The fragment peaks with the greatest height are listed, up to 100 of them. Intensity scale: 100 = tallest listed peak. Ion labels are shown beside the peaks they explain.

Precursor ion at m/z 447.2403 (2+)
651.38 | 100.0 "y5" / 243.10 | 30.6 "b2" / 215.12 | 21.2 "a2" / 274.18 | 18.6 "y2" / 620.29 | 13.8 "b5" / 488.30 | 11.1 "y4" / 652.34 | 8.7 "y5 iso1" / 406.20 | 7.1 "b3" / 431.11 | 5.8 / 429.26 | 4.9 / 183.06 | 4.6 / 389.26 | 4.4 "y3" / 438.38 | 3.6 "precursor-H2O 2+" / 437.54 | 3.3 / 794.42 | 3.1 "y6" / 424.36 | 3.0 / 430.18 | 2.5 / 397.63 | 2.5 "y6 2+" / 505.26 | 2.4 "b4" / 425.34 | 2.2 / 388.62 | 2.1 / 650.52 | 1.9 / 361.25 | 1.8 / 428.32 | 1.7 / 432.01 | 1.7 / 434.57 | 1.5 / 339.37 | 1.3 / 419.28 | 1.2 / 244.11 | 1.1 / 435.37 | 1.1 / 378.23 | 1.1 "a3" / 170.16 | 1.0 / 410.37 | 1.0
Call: VE[Methyl]YVDVR, fairly high
Calculated monoisotopic mass: 892.4654 Da; Precursor mass error: +0.7 ppm; Cleavages seen: 5 of 6; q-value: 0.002; Protein match: Glutamine synthetase (glnA1, P9WN39); Protein positions: 18-24; Protein's organism: Mycobacterium tuberculosis; Order taken from the database: V6-R7

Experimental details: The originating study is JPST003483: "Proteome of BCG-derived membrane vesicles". The sample was sourced from Mycobacterium tuberculosis variant bovis BCG. The sample: strain: BCG; material: membrane vesicles; extract: SDS-PAGE in-gel tryptic digest. For digestion, trypsin was used. Mass spectrometer used: LTQ Orbitrap Velos Pro. Expect fragment mass errors of up to 0.5 m/z.